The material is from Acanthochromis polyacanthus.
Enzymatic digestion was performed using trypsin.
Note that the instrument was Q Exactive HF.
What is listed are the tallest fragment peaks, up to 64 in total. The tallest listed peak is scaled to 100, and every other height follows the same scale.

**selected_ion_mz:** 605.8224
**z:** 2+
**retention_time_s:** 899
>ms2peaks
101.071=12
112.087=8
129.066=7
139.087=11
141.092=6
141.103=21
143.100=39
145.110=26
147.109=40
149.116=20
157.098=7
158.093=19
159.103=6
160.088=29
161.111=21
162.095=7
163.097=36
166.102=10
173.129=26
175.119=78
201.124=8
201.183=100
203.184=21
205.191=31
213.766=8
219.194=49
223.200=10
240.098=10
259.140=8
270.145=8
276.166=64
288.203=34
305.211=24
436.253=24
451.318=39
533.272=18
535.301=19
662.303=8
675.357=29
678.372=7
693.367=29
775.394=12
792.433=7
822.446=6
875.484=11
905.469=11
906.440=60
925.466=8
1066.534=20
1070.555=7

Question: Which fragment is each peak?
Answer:
175.119  y(1)
276.166  y(2)
533.272  y(4)
662.303  y(5)
775.394  y(6)
436.253  b(1)
678.372  b(3)
158.093  y(1)-NH3
259.140  y(2)-NH3
101.071  imm Q
112.087  imm R-NH3
305.211  whole tag

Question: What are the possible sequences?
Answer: [iTRAQ8plex]-MLEQETR
Certainty: very strong, 98%

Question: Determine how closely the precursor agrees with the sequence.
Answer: Calculation gives m/z 605.8238, hence an error of -2.3 ppm.

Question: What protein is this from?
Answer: MICOS complex subunit MIC60 (A0A3Q1G0K2), residues 526 to 532 (other genes whose proteins hold it: 2).